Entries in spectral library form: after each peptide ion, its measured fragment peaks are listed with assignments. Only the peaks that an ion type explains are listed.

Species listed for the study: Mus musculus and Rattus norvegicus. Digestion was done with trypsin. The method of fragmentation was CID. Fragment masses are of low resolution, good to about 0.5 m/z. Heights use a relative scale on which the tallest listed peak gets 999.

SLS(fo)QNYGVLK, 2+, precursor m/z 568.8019
173.07 171 a2
201.02 96 b2
260.15 82 y2
316.11 40 b3
398.25 22 y4-H2O
416.30 142 y4
459.85 135 y8-H2O++
525.38 95 y9++
540.36 20 b5-H2O
579.43 143 y5
676.47 22 y6-NH3
693.43 197 y6
721.42 29 b6
804.47 20 y7-NH3
821.51 109 y7
859.49 24 b8-H2O
860.43 56 b8-NH3
877.48 36 b8
918.50 64 y8-H2O
936.53 999 y8
990.51 43 b9
Estimated confidence: strong, 90%